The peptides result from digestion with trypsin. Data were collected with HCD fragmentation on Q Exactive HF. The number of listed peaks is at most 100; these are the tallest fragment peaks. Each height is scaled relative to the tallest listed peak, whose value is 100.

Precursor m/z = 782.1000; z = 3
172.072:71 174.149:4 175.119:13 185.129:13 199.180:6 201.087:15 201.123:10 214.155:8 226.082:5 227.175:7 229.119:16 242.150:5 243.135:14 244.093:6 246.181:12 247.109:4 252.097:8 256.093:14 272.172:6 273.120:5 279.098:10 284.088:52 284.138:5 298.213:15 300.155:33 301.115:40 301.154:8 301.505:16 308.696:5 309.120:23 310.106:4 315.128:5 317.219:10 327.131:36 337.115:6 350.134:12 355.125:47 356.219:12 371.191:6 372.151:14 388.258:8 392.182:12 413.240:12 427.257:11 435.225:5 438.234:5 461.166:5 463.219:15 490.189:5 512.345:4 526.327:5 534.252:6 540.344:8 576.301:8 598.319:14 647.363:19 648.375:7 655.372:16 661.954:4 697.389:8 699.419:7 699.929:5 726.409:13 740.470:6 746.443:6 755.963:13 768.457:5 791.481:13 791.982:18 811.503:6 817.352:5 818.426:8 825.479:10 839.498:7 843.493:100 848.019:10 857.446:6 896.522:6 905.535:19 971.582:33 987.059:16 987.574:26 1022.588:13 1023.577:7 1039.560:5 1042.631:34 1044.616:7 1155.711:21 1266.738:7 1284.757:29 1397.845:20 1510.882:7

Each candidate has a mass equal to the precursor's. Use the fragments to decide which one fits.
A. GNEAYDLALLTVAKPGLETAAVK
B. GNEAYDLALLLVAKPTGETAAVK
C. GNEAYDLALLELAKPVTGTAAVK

Option C. A count of matched b and y ions gives 15 for A, 15 for B and 21 for C.

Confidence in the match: very strong
Fragment matches:
y2	246.181
y3	317.219
y4	388.258
y7	647.363
y8	746.443
y9	843.493
y10	971.582
y11	1042.631
y12	1155.711
y13	1284.757
y14	1397.845
y14^2+	699.419
y15^2+	755.963
y16^2+	791.481
y17^2+	848.019
y18^2+	905.535
y19^2+	987.059
y20^2+	1022.588
b2	172.072
b3	301.115
b4	372.151
y9-H2O	825.479
y9-H2O^2+	413.240
y13-H2O	1266.738
y17-NH3^2+	839.498
y18-H2O^2+	896.522
b3-NH3	284.088
b4-NH3	355.125
b8-NH3	817.352
a3	273.120
LA internal	185.129
LL-CO internal	199.180
EA internal	201.087
VT internal	201.123
NE-H2O internal	226.082
LL internal	227.175
DL internal	229.119
AAV internal	242.150
LE internal	243.135
NE internal	244.093
YD internal	279.098
LAL internal	298.213
DLA internal	300.155
NEA internal	315.128
AYD internal	350.134
LLE internal	356.219
YDL internal	392.182
ALLE internal	427.257
AYDL internal	463.219
y16^2+ iso1	791.982